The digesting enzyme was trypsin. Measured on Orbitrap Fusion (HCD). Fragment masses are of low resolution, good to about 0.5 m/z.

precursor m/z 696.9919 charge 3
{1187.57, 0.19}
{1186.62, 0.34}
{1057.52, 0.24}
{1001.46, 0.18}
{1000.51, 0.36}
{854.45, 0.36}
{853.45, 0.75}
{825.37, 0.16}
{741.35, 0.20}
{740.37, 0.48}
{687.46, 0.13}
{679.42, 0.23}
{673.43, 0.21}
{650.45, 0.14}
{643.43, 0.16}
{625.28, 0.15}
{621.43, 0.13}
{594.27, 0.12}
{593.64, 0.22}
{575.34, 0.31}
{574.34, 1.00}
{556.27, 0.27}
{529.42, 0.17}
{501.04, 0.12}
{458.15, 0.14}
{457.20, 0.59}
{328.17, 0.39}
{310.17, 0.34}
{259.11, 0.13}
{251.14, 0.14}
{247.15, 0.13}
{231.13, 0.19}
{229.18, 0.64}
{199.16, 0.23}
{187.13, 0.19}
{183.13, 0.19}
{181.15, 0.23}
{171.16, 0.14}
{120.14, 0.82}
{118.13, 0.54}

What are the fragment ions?
y1 118.13; y2 247.15; y5 574.34; y6 673.43; b2 251.14; b3++ 183.13; b5 625.28; b6 740.37; b7 853.45; b8 1000.51; b8++ 501.04; b9 1057.52; b9++ 529.42; b10 1186.62; b10++ 593.64; b11++ 643.43; y2-H2O 229.18; y5-H2O 556.27; immonium F 120.14; y5 M+1 575.34; b6 M+1 741.35; b7 M+1 854.45; b8 M+1 1001.46; b10 M+1 1187.57

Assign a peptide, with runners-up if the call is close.
LHNMEDLFGEVMVPTEEV
Match probability: 99%

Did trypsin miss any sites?
No missed cleavages.

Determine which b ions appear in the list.
b2, b3, b5, b6, b7, b8, b9, b10 and b11.

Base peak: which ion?
m/z 574.34: y5, the last 5 residues (PTEEV), charge 1+.

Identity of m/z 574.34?
Identity of m/z 574.34: y5 - the last 5 residues (PTEEV), charge 1+.